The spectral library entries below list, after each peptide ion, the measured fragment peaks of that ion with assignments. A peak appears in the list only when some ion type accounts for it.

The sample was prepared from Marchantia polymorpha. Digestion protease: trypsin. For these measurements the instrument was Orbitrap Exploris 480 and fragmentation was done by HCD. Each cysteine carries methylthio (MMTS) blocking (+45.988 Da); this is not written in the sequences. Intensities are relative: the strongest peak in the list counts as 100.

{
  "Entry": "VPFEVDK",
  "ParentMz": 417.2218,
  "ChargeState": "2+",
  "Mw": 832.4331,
  "masses": [120.080, 129.102, 130.086, 147.112, 169.133, 197.128, 217.133, 244.129, 245.128, 249.123, 262.139, 277.118, 358.683, 361.207, 367.689, 374.170, 376.186, 445.243, 472.239, 473.239, 490.249, 491.211, 588.264, 637.318, 734.370],
  "heights": [13.7, 22.2, 18.8, 25.5, 15.3, 9.5, 33.9, 4.7, 24.9, 6.7, 30.9, 22.6, 2.7, 27.2, 100.0, 37.8, 4.6, 6.2, 10.6, 15.9, 32.2, 5.8, 16.5, 82.6, 48.8],
  "assignment": ["imm(F)", "y_1-H2O", "y_1-NH3", "y_1", "a_2", "b_2", "internal PF-CO", "y_2-H2O", "internal PF", "internal FE-CO", "y_2", "internal FE", "y_6-H2O(2+)", "y_3", "y_6(2+)", "internal PFE", "internal FEV", "a_4", "y_4-H2O", "b_4", "y_4", "internal FEVD", "internal PFEVD", "y_5", "y_6"]
}
Certainty: 0.99

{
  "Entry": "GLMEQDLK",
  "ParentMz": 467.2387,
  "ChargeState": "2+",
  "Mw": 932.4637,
  "masses": [129.102, 130.086, 143.118, 147.113, 171.113, 233.095, 242.186, 244.092, 260.197, 261.090, 355.124, 357.174, 373.133, 375.223, 485.269, 486.254, 503.282, 504.175, 614.310, 632.324, 763.364],
  "heights": [28.9, 16.0, 100.0, 20.2, 16.3, 5.9, 3.2, 8.3, 19.2, 10.3, 9.1, 2.9, 5.3, 11.4, 5.3, 8.4, 8.6, 13.1, 6.8, 26.2, 41.7],
  "assignment": ["y_1-H2O", "y_1-NH3", "a_2", "y_1", "b_2", "internal ME-CO", "y_2-H2O", "internal QD", "y_2", "internal ME", "internal EQD-H2O", "internal QDL", "internal EQD", "y_3", "y_4-H2O", "y_4-NH3", "y_4", "internal MEQD", "y_5-H2O", "y_5", "y_6"]
}
Certainty: 0.99

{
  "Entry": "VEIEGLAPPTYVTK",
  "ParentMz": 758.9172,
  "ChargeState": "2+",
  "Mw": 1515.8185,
  "masses": [129.102, 136.075, 147.113, 171.113, 187.071, 201.123, 215.139, 229.118, 242.149, 243.133, 248.160, 300.155, 342.202, 371.193, 429.199, 459.224, 510.296, 528.265, 558.292, 659.341, 708.392, 787.432, 805.444, 876.482, 1046.587, 1175.630],
  "heights": [8.5, 5.0, 6.9, 4.9, 5.5, 21.8, 11.7, 53.0, 4.5, 12.8, 4.3, 15.0, 8.7, 6.6, 4.8, 7.2, 4.6, 4.8, 14.6, 5.8, 8.1, 6.8, 100.0, 32.1, 17.5, 13.6],
  "assignment": ["y_1-H2O", "imm(Y)", "y_1", "internal GL", "internal EG", "a_2", "internal EI-CO", "b_2", "internal GLA", "internal EI", "y_2", "internal IEG", "b_3", "internal EGLA", "internal EIEG", "internal PPTY", "y_4", "b_5", "internal PPTYV", "internal PPTYVT", "y_6", "y_7-H2O", "y_7", "y_8", "y_10", "y_11"]
}
Certainty: 0.99

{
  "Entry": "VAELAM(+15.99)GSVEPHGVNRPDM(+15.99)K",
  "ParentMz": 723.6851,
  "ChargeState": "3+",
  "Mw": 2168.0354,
  "masses": [129.102, 143.118, 171.113, 201.087, 215.139, 230.150, 243.134, 294.148, 300.155, 314.170, 385.208, 413.239, 535.262, 551.791, 583.789, 639.309, 737.872, 741.360, 769.871, 776.370, 811.388, 843.389, 846.909, 868.463, 878.907, 903.451, 932.460, 935.449, 1102.573, 1166.571, 1295.613],
  "heights": [9.6, 63.7, 100.0, 25.1, 17.1, 8.3, 10.1, 23.9, 72.9, 21.9, 11.8, 8.8, 13.7, 14.9, 40.2, 9.3, 20.0, 10.6, 45.9, 10.9, 32.0, 30.3, 48.0, 15.6, 37.1, 17.8, 27.3, 12.5, 35.6, 57.6, 12.6],
  "assignment": ["y_1-H2O", "a_2", "b_2", "internal AE", "internal EL-CO", "y_2-CH4SO", "internal EL", "y_2", "b_3", "internal AEL", "internal AELA", "b_4", "y_9(2+)", "y_10-CH4SO(2+)", "y_10(2+)", "y_11-H2O(2+)", "y_14-CH4SO(2+)", "y_13(2+)", "y_14(2+)", "y_6", "y_15-CH4SO(2+)", "y_15(2+)", "y_16-CH4SO(2+)", "y_8-CH4SO", "y_16(2+)", "y_17-CH4SO(2+)", "y_8", "y_17(2+)", "y_10-CH4SO", "y_10", "y_11"]
}
Certainty: 0.99

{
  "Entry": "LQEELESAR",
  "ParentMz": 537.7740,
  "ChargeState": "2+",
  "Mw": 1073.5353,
  "masses": [158.092, 175.119, 214.155, 225.123, 230.113, 240.098, 241.081, 242.150, 243.133, 246.156, 258.108, 259.092, 316.161, 333.187, 354.165, 371.192, 372.173, 387.150, 444.219, 462.230, 472.227, 483.207, 575.314, 686.346, 704.356, 815.388, 833.398, 943.447, 944.431, 961.457],
  "heights": [2.5, 10.5, 3.5, 15.3, 1.6, 1.8, 5.0, 24.3, 3.2, 3.1, 3.6, 3.0, 2.9, 16.4, 3.3, 3.3, 1.7, 1.5, 2.3, 16.9, 19.9, 2.0, 23.2, 4.1, 29.1, 10.6, 100.0, 1.9, 25.2, 9.7],
  "assignment": ["y_1-NH3", "y_1", "a_2", "b_2-NH3", "internal QE-CO", "internal QE-H2O", "internal EE-H2O", "b_2", "internal EL", "y_2", "internal QE", "internal EE", "y_3-NH3", "y_3", "b_3-NH3", "b_3", "internal EEL", "internal QEE", "y_4-H2O", "y_4", "y_8-H2O(2+)", "b_4-NH3", "y_5", "y_6-H2O", "y_6", "y_7-H2O", "y_7", "y_8-H2O", "y_8-NH3", "y_8"]
}
Certainty: 0.99